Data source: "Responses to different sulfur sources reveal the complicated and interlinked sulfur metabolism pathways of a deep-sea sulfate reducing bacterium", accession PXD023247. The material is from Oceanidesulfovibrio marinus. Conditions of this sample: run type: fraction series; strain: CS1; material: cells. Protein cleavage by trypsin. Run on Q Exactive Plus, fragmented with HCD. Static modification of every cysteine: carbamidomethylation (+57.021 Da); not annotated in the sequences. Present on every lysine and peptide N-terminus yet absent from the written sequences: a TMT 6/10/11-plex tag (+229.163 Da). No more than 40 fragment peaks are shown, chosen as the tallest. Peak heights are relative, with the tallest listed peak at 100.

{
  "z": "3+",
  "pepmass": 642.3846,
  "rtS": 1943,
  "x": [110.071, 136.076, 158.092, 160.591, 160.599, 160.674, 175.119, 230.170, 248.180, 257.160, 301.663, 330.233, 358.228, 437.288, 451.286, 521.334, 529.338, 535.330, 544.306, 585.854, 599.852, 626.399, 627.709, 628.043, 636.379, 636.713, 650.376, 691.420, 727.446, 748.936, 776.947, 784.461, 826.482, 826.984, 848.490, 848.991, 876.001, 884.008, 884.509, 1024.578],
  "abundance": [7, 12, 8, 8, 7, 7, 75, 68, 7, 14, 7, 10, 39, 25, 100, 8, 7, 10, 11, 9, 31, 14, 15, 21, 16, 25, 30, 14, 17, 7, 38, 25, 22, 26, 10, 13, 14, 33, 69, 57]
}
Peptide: QWKPAETPVGVVR - confident
Error: +1.0 ppm
Explained intensity: 69%
Bond coverage: 9 of 12
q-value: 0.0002
Protein match: Precorrin-3B C(17)-methyltransferase (cobJ, A0ABX6NGY0)
Protein positions: 184-196
Precursor neutral mass: 1924.132 Da
What each peak is: 158.092 -> y1-NH3, 175.119 -> y1, 230.170 -> whole tag, 257.160 -> y2-NH3, 330.233 -> a1, 358.228 -> b1, 451.286 -> b3²⁺, 535.330 -> b5²⁺, 544.306 -> b2, 599.852 -> b6²⁺, 626.399 -> y6, 636.379 -> p-H2O³⁺, 636.713 -> p-NH3³⁺, 650.376 -> b7²⁺, 691.420 -> y11²⁺, 727.446 -> y7, 776.947 -> b10²⁺, 784.461 -> y12²⁺, 826.482 -> b11²⁺, 826.984 -> b11²⁺ iso1, 1024.578 -> y10